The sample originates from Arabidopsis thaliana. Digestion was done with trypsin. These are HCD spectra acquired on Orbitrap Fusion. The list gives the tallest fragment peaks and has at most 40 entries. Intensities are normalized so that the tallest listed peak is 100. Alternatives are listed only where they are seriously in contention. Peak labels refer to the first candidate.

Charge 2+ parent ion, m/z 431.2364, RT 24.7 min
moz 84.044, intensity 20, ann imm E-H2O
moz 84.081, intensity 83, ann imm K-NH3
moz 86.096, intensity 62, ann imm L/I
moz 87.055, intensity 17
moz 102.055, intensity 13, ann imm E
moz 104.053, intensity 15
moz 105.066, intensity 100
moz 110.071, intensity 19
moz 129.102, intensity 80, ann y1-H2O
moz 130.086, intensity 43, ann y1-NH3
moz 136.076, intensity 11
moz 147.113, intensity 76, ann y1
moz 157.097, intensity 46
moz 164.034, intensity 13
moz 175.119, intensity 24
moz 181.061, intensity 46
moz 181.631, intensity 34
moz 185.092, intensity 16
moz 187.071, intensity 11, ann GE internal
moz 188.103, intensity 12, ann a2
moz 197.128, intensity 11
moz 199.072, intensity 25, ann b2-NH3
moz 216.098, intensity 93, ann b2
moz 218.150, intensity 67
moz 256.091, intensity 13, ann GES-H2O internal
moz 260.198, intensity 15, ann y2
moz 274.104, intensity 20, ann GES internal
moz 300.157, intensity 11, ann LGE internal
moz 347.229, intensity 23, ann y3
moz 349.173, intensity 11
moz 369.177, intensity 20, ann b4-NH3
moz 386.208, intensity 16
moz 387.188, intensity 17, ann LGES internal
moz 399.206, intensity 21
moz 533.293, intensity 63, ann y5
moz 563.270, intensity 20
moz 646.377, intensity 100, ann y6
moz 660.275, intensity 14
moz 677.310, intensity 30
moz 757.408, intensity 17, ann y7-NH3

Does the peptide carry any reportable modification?
No, none to report.

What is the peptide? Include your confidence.
SQLGESLK
Assignment confidence: 0.99

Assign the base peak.
m/z 646.377 is due to y6, that is, the last 6 residues (LGESLK), charge 1+.

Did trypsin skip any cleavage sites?
None present.

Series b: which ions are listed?
b2.